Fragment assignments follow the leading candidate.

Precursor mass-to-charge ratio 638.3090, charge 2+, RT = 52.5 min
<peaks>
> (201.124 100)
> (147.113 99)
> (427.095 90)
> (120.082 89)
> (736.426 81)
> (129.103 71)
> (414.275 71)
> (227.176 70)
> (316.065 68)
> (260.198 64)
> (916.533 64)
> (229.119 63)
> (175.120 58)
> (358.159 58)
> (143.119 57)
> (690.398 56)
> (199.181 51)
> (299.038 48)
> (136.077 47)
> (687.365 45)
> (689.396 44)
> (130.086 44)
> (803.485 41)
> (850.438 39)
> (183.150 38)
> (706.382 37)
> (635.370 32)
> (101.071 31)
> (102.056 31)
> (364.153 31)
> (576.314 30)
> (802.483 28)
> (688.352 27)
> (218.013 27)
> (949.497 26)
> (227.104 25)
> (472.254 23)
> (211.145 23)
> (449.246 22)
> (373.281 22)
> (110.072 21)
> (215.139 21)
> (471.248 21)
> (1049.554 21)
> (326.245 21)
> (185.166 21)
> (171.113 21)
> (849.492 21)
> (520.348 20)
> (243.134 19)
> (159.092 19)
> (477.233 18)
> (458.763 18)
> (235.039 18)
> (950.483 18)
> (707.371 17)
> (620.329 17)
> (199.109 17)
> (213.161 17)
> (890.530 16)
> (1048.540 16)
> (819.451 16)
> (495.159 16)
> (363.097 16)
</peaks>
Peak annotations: y1 +K = 147.113 | y2 +L = 260.198 | y3 +I = 373.281 | y4 +F = 520.348 | y5 +D = 635.370 | y6 +T = 736.426 | b2 +C[Trioxidation]M[Oxidation] = 299.038 | b3 +Q = 427.095 | y1-H2O = 129.103 | y1-NH3 = 130.086 | b2-CH4SO = 235.039 | b3-CH4SO = 363.097 | int(TDF) = 364.153 | int(LTDF) = 477.233 | immonium Q = 101.071 | immonium F = 120.082
Candidate: C[Trioxidation]M[Oxidation]QLTDFILK (strong, 90%)
Modifications: trioxidation on C1 and oxidation on M2; Molecular formula: C54H90N12O19S2; Precursor error: +11.6 ppm; Matched intensity: 32%; Bond coverage: 8 of 9; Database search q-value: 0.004; Stretches of unproven order: C1-M2

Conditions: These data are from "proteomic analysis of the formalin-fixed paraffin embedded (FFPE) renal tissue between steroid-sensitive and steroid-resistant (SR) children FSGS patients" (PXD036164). Sample: Homo sapiens. Recorded for this sample: material: kidney biopsy, formalin-fixed paraffin-embedded; clinical group: focal segmental glomerulosclerosis (children). Proteins were subjected to digestion with trypsin. Instrument and fragmentation method: Q Exactive HF, HCD.